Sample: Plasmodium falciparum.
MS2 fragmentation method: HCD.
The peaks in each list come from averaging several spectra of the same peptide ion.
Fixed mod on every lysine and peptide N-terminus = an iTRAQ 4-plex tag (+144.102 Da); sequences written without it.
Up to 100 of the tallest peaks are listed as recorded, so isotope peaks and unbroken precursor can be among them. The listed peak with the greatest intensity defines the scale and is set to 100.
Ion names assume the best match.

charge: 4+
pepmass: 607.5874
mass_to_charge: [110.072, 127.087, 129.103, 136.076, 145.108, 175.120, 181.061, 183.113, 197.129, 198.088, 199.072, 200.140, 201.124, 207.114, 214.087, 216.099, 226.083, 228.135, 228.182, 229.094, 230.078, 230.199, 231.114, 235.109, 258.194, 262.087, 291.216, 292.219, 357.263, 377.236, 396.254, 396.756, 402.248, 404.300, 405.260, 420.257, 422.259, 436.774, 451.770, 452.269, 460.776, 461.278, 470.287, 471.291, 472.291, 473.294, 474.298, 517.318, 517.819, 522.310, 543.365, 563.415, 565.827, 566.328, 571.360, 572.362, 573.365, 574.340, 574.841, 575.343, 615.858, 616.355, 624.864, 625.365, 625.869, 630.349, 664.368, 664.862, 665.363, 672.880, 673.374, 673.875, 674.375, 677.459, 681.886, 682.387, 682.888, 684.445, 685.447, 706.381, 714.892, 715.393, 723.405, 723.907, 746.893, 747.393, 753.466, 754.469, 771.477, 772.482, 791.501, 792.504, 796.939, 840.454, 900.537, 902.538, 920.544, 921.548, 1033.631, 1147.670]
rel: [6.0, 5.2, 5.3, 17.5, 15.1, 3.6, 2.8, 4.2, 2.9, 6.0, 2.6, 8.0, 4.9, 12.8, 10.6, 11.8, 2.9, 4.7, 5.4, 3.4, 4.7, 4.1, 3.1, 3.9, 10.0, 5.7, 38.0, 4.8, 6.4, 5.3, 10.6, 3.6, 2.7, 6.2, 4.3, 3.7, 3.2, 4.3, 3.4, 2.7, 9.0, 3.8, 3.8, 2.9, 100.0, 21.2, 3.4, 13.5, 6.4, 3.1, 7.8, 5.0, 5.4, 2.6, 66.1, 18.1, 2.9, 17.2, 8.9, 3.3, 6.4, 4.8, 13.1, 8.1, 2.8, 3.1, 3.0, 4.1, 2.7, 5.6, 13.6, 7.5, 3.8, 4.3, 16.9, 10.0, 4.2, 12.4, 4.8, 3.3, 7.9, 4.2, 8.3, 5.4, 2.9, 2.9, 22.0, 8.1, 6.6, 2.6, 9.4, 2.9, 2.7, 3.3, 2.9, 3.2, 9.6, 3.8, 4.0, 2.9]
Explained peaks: 291.216 y_1, 563.415 y_2, 677.459 y_3, 791.501 y_4, 396.254 y_4(2+), 920.544 y_5, 460.776 y_5(2+), 1033.631 y_6, 517.318 y_6(2+), 1147.670 y_7, 574.340 y_7(2+), 624.864 y_8(2+), 681.886 y_9(2+), 258.194 b_1, 357.263 b_2, 472.291 b_3, 571.360 b_4, 684.445 b_5, 771.477 b_6, 902.538 y_5-H2O, 451.770 y_5-H2O(2+), 565.827 y_7-NH3(2+), 615.858 y_8-H2O(2+), 672.880 y_9-H2O(2+), 673.374 y_9-NH3(2+), 746.893 y_10-NH3(2+), 753.466 b_6-H2O, 900.537 b_7-H2O, 230.199 a_1, 543.365 a_4, 183.113 IS-H2O internal, 198.088 NT-H2O internal, 200.140 NL-CO internal, 201.124 IS internal, 207.114 SF-CO internal, 216.099 NT internal, 228.135 NL internal, 229.094 NN internal, 235.109 SF internal, 262.087 M[Oxidation]N internal, 145.108 intact tag, 292.219 y_1 isotope, 396.756 y_4(2+) isotope, 452.269 y_5-H2O(2+) isotope, 461.278 y_5(2+) isotope, 473.294 b_3 isotope, 474.298 b_3 2nd isotope, 517.819 y_6(2+) isotope, 566.328 y_7-NH3(2+) isotope, 572.362 b_4 isotope, 573.365 b_4 2nd isotope, 574.841 y_7(2+) isotope, 575.343 y_7(2+) 2nd isotope, 616.355 y_8-H2O(2+) isotope, 625.365 y_8(2+) isotope, 625.869 y_8(2+) 2nd isotope, 673.875 y_9-NH3(2+) isotope, 674.375 y_9-NH3(2+) 2nd isotope, 682.387 y_9(2+) isotope, 682.888 y_9(2+) 2nd isotope, 685.447 b_5 isotope, 747.393 y_10-NH3(2+) isotope, 754.469 b_6-H2O isotope, 772.482 b_6 isotope, 792.504 y_4 isotope, 921.548 y_5 isotope
Rank 1: IVDVISFM[Oxidation]NTNLENNKK
ID confidence: firm, 99%
Mods: oxidation on M8; Matched intensity: 80%; Bonds covered: 15 of 16; Residues whose order the peaks leave open: F7-M8